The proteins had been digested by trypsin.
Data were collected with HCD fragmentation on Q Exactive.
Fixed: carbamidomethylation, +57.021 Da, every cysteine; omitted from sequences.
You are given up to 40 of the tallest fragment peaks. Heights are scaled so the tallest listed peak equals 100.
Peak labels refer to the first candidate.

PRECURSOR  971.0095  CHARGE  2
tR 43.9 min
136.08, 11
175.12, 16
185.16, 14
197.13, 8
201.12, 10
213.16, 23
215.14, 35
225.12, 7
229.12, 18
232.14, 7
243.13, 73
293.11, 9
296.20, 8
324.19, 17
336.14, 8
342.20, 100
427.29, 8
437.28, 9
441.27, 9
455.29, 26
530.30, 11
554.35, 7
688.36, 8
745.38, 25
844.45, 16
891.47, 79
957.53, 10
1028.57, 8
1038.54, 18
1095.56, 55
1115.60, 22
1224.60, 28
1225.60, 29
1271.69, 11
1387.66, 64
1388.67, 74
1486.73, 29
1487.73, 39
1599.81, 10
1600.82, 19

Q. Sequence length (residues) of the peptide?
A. 18 amino acid residues.

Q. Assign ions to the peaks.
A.
y1+ +R: 175.12
y2+ +G: 232.14
y6+: 530.30
y9+ +PTY: 891.47
y10+ +F: 1038.54
y11+ +G: 1095.56
y12+ +E: 1224.60
y13+ +Y: 1387.66
y14+ +V: 1486.73
y15+ +I: 1599.81
b2+ +EL: 243.13
b3+ +V: 342.20
b4+ +I: 455.29
b5+ +V: 554.35
b2-H2O+: 225.12
b3-H2O+: 324.19
b4-H2O+: 437.28
a2+: 215.14
a4+: 427.29
internal LV-CO: 185.16
internal LV: 213.16
internal YE: 293.11
imm. Y: 136.08
y12+ 13C: 1225.60
y13+ 13C: 1388.67
y14+ 13C: 1487.73
y15+ 13C: 1600.82

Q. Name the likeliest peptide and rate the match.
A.
* ELVIVYEGFPTYGGLAGR (99%)

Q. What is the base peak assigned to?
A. m/z: 342.20 | Ion: b3+ | Description: the first 3 residues (ELV), charge 1+

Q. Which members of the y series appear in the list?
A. y1, y2, y6, y9, y10, y11, y12, y13, y14 and y15.

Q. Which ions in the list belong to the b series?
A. b2, b3, b4 and b5.